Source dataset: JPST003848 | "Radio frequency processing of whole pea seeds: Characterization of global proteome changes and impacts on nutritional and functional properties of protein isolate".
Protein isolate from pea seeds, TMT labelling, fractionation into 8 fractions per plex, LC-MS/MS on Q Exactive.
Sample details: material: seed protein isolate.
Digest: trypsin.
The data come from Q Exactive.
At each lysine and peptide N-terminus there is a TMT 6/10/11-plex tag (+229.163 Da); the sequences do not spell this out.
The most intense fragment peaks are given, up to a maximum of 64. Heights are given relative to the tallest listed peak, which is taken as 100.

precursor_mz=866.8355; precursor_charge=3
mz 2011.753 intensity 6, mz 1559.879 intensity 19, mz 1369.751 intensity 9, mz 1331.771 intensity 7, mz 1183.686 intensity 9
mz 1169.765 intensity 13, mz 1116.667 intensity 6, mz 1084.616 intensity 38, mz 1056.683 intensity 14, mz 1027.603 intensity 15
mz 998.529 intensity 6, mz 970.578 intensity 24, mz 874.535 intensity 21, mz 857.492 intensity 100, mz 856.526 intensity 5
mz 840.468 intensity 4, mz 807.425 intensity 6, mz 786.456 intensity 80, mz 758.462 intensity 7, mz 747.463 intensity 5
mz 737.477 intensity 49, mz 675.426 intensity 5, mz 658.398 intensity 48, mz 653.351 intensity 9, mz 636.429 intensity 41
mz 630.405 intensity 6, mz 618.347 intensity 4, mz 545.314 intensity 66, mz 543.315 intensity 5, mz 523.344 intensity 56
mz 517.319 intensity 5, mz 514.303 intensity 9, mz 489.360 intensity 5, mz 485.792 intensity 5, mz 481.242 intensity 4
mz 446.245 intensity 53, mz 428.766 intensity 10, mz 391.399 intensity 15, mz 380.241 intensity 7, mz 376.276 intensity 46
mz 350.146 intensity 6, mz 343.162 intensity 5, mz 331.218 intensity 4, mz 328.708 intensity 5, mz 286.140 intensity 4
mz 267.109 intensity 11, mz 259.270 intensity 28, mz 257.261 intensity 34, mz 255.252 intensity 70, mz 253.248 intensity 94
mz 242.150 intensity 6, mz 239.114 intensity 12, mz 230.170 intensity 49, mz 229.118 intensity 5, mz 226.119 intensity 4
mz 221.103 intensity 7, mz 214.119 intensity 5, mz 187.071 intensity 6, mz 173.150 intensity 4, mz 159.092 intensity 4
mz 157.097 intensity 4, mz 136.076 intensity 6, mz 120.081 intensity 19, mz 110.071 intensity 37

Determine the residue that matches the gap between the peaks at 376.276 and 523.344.
The gap comes to 147.068. The residue that fits is phenylalanine (F), residue mass 147.068.

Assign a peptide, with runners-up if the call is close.
TDVIQALGGVEGILEHTLFK
ID confidence: confident, 99%

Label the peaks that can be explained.
376.276 (y1); 523.344 (y2); 636.429 (y3); 737.477 (y4); 874.535 (y5); 1116.667 (y7); 331.218 (b1); 446.245 (b2); 545.314 (b3); 658.398 (b4); 786.456 (b5); 857.492 (b6); 970.578 (b7); 1027.603 (b8); 1084.616 (b9); 1183.686 (b10); 1369.751 (b12); 856.526 (y5-18); 428.766 (y5-18^2+); 840.468 (b6-17); 517.319 (a3); 630.405 (a4); 758.462 (a5); 157.097 (internal-GV); 187.071 (internal-EG); 214.119 (internal-GGV); 221.103 (internal-HT-18); 229.118 (internal-VE); 239.114 (internal-HT); 242.150 (internal-IQ); 267.109 (internal-EH); 286.140 (internal-GVE); 343.162 (internal-GGVE); 481.242 (internal-LEHT); 110.071 (immonium H); 120.081 (immonium F); 230.170 (tag ion)

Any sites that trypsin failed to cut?
Missed sites: 0.

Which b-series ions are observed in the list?
b1, b2, b3, b4, b5, b6, b7, b8, b9, b10 and b12.

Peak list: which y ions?
y1, y2, y3, y4, y5 and y7.

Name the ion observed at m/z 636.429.
The peak at m/z 636.429 is y3: the last 3 residues (LFK), charge 1+.